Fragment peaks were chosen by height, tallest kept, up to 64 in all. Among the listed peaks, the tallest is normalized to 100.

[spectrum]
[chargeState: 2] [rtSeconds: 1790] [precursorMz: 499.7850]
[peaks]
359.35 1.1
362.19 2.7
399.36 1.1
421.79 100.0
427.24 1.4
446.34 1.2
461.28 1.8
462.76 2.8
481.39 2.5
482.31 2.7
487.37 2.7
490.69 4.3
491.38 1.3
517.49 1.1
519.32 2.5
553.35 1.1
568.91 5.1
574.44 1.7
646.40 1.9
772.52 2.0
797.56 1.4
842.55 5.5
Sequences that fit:
1. GVPVEASLAR (very strong)
Modifications: none; Formula: C43H75N13O14; Calculated monoisotopic mass: 997.5556 Da; Precursor neutral mass: 997.555 Da; Residues whose order the peaks leave open: G1-V2, P3-E5, S7-R10
Marked peaks: 421.79 = y8 2+, 446.34 = y4, 482.31 = b5, 553.35 = b6, 842.55 = y8

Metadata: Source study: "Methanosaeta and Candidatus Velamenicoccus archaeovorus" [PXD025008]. Recorded for this sample: run type: fraction series; organism: Methanosaeta and Candidatus Velamenicoccus archaeovorus (enrichment culture); material: cells; medium: methanogenic medium with limonene as carbon source; extract: 10 000 S pellet (10kS cells); fraction: gel slice 01. Protease for the digest: trypsin. Recorded with CID fragmentation (instrument: LTQ Orbitrap Velos). Fragment tolerance: 0.5 m/z.